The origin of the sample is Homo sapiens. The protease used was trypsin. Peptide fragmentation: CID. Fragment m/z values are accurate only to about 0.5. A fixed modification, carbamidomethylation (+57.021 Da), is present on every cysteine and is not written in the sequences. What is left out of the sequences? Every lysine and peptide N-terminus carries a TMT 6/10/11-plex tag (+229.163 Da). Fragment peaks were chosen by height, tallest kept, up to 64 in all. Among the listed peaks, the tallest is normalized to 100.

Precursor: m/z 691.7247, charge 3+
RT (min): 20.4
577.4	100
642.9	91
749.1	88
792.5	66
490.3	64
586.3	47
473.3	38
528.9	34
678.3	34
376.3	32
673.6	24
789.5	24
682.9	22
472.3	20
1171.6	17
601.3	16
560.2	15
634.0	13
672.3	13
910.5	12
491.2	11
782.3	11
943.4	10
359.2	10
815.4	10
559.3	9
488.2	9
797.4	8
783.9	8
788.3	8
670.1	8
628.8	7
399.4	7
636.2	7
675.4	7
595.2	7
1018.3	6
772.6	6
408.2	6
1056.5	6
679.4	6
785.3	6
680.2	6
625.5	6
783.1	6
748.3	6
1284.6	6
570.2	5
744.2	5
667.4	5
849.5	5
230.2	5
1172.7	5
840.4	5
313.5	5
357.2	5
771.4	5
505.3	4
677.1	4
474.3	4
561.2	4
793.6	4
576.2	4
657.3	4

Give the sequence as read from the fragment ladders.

Neutral mass 2072.152 Da (precursor m/z 691.7247, 3+).

Starting from water plus a proton (19.018), the y series reads from the C-terminus:
y1 376.3: +357.3 = K(+229.16)
y2 490.3: +114.0 = N
y3 577.4: +87.1 = S
y5 789.5: +212.1 = a gap that fits D + P, or L/I + V (order open)
Last y ion to whole peptide (MH+): 1283.7 = an unresolved gap

b ladder, read from the N-terminal end, beginning with a proton (1.007):
b1 359.2: +358.2 = E with the terminal +229.16
b3 570.2: +211.0 = a gap that fits N + P (order open)
b4 657.3: +87.1 = S
b6 815.4: +158.1 = a gap that fits A + S, or G + T (order open)
b7 943.4: +128.0 = Q
b8 1056.5: +113.1 = L/I
b9 1171.6: +115.1 = D
b10 1284.6: +113.0 = L/I

Together the steps give E[211.0]S[158.1]QLDL[212.1]SNK, with each open stretch written as its mass. Any L could be I.

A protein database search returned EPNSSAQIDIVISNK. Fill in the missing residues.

Gap 211.0 -> PN (211.096)
Gap 158.1 -> SA (158.069)
Gap 212.1 -> VI (212.152)
Its calculated mass is 2072.152 Da, and the precursor gives 2072.152.

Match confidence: confident, 99%
Annotation: 359.2 = b(1) | 376.3 = y(1) | 472.3 = y(2)-H2O or b(7)^2 | 473.3 = y(2)-NH3 | 474.3 = y(2)-NH3 13C | 490.3 = y(2) | 491.2 = y(2) 13C | 528.9 = b(8)^2 | 559.3 = y(3)-H2O | 570.2 = b(3) | 577.4 = y(3) | 586.3 = b(9)^2 | 634.0 = b(10)-H2O^2 | 642.9 = b(10)^2 | 657.3 = b(4) | 749.1 = b(12)^2 | 783.9 = b(13)-H2O^2 or b(13)-NH3^2 | 789.5 = y(5) | 792.5 = b(13)^2 | 797.4 = b(6)-H2O | 815.4 = b(6) | 840.4 = b(14)-H2O^2 | 943.4 = b(7) | 1056.5 = b(8) | 1171.6 = b(9) | 1172.7 = b(9) 13C | 1284.6 = b(10)